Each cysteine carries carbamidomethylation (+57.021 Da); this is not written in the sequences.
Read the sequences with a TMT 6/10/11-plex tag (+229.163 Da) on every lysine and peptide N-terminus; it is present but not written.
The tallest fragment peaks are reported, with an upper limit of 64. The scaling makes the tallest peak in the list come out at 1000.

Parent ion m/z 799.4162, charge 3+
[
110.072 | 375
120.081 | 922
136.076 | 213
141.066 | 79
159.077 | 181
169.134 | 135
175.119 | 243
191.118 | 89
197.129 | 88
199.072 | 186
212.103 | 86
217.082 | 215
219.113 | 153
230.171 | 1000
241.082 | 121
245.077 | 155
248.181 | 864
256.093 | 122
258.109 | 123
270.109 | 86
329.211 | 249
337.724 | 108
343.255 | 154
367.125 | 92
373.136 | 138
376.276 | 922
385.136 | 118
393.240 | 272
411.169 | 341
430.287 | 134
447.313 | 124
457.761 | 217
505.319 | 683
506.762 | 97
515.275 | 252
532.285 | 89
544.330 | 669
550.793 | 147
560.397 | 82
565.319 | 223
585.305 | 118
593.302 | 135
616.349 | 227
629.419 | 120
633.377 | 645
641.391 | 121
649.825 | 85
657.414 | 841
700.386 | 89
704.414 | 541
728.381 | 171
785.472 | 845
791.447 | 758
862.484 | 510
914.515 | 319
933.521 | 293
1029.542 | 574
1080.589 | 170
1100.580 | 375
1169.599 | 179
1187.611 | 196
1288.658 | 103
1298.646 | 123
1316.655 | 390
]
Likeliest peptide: LSNLQEDASEFAASAQEK (confidence 99%)
Modifications: only the fixed ones; Calculated monoisotopic mass: 2395.2273 Da; Precursor error: -0.2 ppm; Share of listed intensity explained: 71%; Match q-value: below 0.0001; Order taken from the database: none
Marked peaks: Imm-F (120.08) | internal AS-18 (141.07) | internal AS (159.08) | internal FA-28 (191.12) | internal SE-18 (199.07) | internal SE (217.08) | internal FA (219.11) | intact tag (230.17) | internal ED (245.08) | internal QE (258.11) | b1 (343.26) | internal QED (373.14) | y1 (376.28) | b2 (430.29) | y2 (505.32) | y8-17^2 (532.29) | b3 (544.33) | y3-17 (616.35) | a4 (629.42) | y3 (633.38) | b4 (657.41) | y4 (704.41) | b5 (785.47) | y5 (791.45) | y6 (862.48) | b6 (914.52) | y7 (933.52) | b7 (1029.54) | y8 (1080.59) | b8 (1100.58) | b9-18 (1169.60) | b9 (1187.61) | a10 (1288.66) | b10-18 (1298.65) | b10 (1316.66)

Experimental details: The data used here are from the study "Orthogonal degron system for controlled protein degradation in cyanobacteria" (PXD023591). Organism: Synechococcus elongatus PCC 7942 = FACHB-805. The sample was digested using trypsin.